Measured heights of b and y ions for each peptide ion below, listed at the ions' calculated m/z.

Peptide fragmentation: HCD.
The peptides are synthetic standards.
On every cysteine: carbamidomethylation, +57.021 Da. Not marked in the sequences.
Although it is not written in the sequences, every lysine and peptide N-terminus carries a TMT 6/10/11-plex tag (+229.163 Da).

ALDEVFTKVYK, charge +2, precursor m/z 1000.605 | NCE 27
301.207/20 = b(1), 376.276/42 = y(1), 414.291/26 = b(2), 529.318/100 = b(3), 539.339/55 = y(2), 622.394/14 = y(6)^2
638.407/24 = y(3), 658.361/28 = b(4), 671.929/14 = y(7)^2, 681.905/20 = b(8)^2, 731.440/31 = b(9)^2, 736.450/94 = y(8)^2
757.429/44 = b(5), 793.963/14 = y(9)^2, 812.971/22 = b(10)^2, 850.505/19 = y(10)^2, 904.498/18 = b(6), 995.665/14 = y(4)
1005.545/11 = b(7), 1243.781/45 = y(6), 1342.850/22 = y(7), 1461.872/23 = b(9), 1471.892/46 = y(8), 1624.935/19 = b(10)

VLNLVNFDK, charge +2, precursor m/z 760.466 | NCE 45
329.239/100 = b(1), 376.276/70 = y(1), 442.323/43 = b(2), 491.303/12 = y(2), 556.366/84 = b(3), 638.371/10 = y(3)
669.450/24 = b(4), 752.414/16 = y(4), 768.518/11 = b(5), 851.482/7 = y(5), 882.561/7 = b(6)

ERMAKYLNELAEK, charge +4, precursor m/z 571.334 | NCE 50
258.161/11 = b(2)^2, 358.888/2 = b(5)^3, 359.213/17 = b(1), 376.276/100 = y(1), 413.242/11 = b(6)^3, 450.937/4 = b(7)^3
488.951/12 = b(8)^3, 505.318/50 = y(2), 515.314/32 = b(2), 523.308/8 = y(7)^2, 531.966/5 = b(9)^3, 537.828/11 = b(5)^2
576.355/66 = y(3), 619.360/14 = b(6)^2, 646.354/6 = b(3), 675.902/5 = b(7)^2, 689.440/10 = y(4), 717.392/27 = b(4)
732.924/25 = b(8)^2, 797.445/4 = b(9)^2, 818.482/3 = y(5)

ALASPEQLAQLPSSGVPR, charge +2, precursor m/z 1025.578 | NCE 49
175.119/19 = y(1), 272.172/18 = y(2), 301.207/100 = b(1), 371.240/1 = y(3), 414.291/60 = b(2), 485.328/39 = b(3)
515.294/4 = y(5), 572.361/31 = b(4), 699.378/8 = y(7), 798.456/11 = b(6), 812.462/3 = y(8), 926.514/9 = b(7)
1011.558/3 = y(10), 1039.599/2 = b(8)